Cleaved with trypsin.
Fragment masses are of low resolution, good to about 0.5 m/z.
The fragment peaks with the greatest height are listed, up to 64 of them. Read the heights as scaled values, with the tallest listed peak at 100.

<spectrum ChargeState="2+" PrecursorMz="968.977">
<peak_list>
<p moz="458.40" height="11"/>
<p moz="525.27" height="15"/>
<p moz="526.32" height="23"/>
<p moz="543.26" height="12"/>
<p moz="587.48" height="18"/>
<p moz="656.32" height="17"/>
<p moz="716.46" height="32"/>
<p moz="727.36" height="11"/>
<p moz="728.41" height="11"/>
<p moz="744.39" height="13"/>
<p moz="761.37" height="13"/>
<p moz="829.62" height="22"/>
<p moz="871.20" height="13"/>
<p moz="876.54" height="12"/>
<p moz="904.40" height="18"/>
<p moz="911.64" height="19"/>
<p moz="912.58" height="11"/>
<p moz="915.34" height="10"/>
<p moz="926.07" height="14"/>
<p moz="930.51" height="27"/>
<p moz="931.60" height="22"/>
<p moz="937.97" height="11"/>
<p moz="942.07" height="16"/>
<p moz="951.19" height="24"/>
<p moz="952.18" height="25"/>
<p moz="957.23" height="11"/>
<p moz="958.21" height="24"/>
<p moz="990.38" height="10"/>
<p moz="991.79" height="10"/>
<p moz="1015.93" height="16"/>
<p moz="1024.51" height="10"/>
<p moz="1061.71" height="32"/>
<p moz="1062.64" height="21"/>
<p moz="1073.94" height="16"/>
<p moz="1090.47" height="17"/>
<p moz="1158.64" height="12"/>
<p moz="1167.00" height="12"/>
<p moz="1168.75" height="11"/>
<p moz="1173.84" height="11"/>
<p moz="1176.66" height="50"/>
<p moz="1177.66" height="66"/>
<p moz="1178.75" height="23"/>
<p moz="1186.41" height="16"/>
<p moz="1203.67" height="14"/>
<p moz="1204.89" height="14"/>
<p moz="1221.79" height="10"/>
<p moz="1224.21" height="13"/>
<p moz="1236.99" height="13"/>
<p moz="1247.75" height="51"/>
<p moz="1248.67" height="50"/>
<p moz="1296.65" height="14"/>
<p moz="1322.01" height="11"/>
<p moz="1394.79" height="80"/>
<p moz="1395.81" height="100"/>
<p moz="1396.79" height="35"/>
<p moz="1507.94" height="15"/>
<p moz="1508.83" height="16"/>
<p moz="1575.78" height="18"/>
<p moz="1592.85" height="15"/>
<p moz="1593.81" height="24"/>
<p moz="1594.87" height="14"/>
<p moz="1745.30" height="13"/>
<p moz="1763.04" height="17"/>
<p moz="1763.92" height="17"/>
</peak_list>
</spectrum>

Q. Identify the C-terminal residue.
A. R (arginine).

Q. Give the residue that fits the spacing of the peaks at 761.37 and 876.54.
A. The match is aspartate (D): gap 115.17, residue mass 115.03.

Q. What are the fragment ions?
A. 458.40 = y4 | 587.48 = y5 +E | 716.46 = y6 +E | 829.62 = y7 +L | 930.51 = y8 +T | 1061.71 = y9 +M | 1176.66 = y10 +D | 1247.75 = y11 +A | 1394.79 = y12 +F | 1507.94 = y13 +I | 1594.87 = y14 +S | 543.26 = b5 | 761.37 = b7 +FA | 876.54 = b8 +D | 1221.79 = b11 +MTL | 1592.85 = b14 +EEI | 1763.04 = b16 +AV | 1158.64 = y10-H2O | 525.27 = b5-H2O | 526.32 = b5-NH3 | 744.39 = b7-NH3 | 1203.67 = b11-H2O | 1575.78 = b14-NH3 | 1062.64 = y9 isotope | 1248.67 = y11 isotope | 1508.83 = y13 isotope | 1763.92 = b16 isotope

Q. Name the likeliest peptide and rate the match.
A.
#1 NNNSIFADMTLEEIAVR (99%)

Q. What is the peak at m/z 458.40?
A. Ion: y4. m/z: 458.40. Corresponds to the last 4 residues (IAVR), charge 1+.